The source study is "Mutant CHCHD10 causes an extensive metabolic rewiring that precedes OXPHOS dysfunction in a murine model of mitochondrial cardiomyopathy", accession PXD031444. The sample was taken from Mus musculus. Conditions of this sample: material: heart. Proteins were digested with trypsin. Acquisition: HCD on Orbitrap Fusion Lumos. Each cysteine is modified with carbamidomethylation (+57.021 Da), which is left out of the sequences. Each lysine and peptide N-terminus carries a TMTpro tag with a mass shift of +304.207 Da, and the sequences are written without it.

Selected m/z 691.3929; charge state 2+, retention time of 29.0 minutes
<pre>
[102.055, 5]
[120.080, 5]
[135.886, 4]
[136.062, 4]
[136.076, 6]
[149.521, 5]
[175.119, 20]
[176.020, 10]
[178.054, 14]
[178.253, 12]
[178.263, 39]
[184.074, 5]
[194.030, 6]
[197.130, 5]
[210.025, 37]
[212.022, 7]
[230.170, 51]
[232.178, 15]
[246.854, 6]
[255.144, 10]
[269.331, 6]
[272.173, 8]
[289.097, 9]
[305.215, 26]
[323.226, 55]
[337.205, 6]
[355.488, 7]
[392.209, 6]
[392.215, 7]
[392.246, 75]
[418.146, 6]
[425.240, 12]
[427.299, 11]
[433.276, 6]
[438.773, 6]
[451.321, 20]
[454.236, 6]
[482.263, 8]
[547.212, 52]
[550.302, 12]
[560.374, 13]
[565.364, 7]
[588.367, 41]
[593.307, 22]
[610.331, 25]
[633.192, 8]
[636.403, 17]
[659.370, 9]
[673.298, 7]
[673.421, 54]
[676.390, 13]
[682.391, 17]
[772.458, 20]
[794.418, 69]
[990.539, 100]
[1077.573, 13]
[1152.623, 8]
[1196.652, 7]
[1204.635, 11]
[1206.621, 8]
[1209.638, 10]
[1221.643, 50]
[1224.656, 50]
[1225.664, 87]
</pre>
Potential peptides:
  SPVPSPPGSPR, probability 98%
PTMs: only the fixed ones
Calculated monoisotopic mass: 1380.7686 Da
Precursor error: +1.9 ppm
Share of listed intensity explained: 35%
Bond coverage: 5 of 10
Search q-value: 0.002
Protein: Heat shock 70 kDa protein 12B (Hspa12b, Q9CZJ2)
Location: 21-31
Neutral mass: 1380.771 Da
Residues whose order the peaks leave open: P2-V3, P4-S5, P6-S9
Labelled peaks: 175.12 = y1; 272.17 = y2; 610.33 = y6; 794.42 = y8; 990.54 = y10; 392.25 = b1; 588.37 = b3; 772.46 = b5; 255.14 = y2-NH3; 593.31 = y6-NH3; 560.37 = a3; 682.39 = prec-H2O++; 305.22 = intact tag